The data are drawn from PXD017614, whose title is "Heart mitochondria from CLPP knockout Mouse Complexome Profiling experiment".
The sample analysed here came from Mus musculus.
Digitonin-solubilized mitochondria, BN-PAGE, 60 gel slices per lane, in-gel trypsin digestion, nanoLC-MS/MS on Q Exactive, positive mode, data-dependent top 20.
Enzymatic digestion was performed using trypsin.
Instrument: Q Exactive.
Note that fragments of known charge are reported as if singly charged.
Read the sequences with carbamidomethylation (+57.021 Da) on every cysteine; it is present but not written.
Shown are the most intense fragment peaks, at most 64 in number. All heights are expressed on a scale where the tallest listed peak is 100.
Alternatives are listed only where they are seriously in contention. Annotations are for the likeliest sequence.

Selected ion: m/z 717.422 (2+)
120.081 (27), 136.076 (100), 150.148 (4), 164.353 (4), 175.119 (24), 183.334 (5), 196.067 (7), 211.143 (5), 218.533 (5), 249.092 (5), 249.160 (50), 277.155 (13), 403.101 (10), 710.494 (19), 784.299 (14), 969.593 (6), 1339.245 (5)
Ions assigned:
175.12 → y1
710.49 → y6
969.59 → y9
277.16 → b2
249.16 → a2
211.14 → PL internal
136.08 → imm(Y)
Matches:
1. LYSTSATPLVLLR (confidence 0.90)
Formula: C66H112N16O19; From protein: Ubiquinone biosynthesis monooxygenase COQ6, mitochondrial (Coq6, Q8R1S0); Position in protein: 441-453; Species: Mus musculus; Precursor neutral mass: 1432.829 Da; Stretches of unproven order: L1-Y2, S3-T4, S5-T7, P8-L12